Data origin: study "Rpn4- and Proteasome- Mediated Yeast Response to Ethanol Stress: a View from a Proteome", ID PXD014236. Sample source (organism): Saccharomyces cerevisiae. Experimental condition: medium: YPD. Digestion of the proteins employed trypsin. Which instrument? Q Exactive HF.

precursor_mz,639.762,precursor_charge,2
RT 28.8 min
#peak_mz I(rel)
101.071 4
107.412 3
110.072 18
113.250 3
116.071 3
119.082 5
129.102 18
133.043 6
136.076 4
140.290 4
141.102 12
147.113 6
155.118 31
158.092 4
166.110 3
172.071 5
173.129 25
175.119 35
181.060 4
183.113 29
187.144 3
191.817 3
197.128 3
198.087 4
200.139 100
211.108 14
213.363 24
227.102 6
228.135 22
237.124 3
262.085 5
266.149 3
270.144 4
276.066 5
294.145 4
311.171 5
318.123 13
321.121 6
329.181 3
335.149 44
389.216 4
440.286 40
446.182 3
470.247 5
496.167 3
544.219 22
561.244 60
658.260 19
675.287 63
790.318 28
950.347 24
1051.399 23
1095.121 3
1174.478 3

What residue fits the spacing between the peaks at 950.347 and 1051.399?
The interval measures 101.052 and matches threonine (T), residue mass 101.048.

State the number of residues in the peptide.
Its length is 10 residues.

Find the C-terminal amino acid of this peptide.
R = arginine.

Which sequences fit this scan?
1. NLTC(+57.02)DNPEC(+57.02)R (high, 99%)

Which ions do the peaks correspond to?
175.119 y1, 335.149 y2, 561.244 y4, 675.287 y5, 790.318 y6, 950.347 y7, 1051.399 y8, 228.135 b2, 329.181 b3, 158.092 y1-NH3, 318.123 y2-NH3, 446.182 y3-H2O, 544.219 y4-NH3, 658.260 y5-NH3, 211.108 b2-NH3, 311.171 b3-H2O, 200.139 a2, 227.102 internal PE, 262.085 internal TC(+57.02), 276.066 internal C(+57.02)D, 133.043 imm C(cam)